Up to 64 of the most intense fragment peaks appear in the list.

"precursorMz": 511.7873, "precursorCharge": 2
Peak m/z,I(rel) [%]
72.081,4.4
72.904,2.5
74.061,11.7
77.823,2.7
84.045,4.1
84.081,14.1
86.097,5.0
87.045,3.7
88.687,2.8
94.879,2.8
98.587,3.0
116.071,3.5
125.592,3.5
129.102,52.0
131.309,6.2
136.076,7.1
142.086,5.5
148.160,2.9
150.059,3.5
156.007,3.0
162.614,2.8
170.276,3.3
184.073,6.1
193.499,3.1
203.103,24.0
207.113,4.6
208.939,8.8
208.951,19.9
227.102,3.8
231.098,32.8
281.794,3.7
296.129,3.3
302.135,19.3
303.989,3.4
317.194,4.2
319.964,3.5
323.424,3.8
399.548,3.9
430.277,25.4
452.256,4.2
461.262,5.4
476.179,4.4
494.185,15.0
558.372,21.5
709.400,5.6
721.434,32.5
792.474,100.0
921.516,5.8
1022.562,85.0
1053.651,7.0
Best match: TEAYKLRAA [secure, 99%]
Modifications: none
Chemical formula: C45H75N13O14
Monoisotopic mass: 1021.5556 Da
Mass error: +4.3 ppm
Protein match: Peroxisomal acyl-coenzyme A oxidase 1 (ACOX1, Q15067)
Protein's organism: Homo sapiens
Stretches of unproven order: R7-A9
What each peak is: 74.061 a1; 84.045 immonium E-H2O; 84.081 immonium K-NH3; 86.097 immonium L/I; 136.076 immonium Y; 203.103 a2; 231.098 b2; 302.135 b3; 317.194 y3; 430.277 y4; 452.256 y8-H2O^2; 461.262 y8^2; 558.372 y5; 721.434 y6; 792.474 y7; 921.516 y8; 1022.562 precursor

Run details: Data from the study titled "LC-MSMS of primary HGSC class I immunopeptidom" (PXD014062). This one is from Homo sapiens. Digestion: none; peptides measured without protease treatment. Run on Q Exactive HF.